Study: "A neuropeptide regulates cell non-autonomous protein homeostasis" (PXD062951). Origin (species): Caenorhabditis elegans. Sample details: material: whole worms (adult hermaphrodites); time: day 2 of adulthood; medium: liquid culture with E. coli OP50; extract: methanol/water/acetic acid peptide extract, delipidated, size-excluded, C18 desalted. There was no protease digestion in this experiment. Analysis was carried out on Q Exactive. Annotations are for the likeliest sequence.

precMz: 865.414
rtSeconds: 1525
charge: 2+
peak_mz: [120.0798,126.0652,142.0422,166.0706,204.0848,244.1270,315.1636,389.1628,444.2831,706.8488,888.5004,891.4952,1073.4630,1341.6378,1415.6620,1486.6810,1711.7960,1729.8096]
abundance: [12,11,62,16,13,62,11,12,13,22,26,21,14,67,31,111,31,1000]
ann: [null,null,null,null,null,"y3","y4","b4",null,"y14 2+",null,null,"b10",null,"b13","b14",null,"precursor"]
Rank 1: STEAPEKQSDVKDAPAG
Est. probability: 90%
Share of listed intensity explained: 82%; Neutral mass: 1728.813 Da; Order taken from the database: S1-E3, P5-D10, V11-D13, P15-G17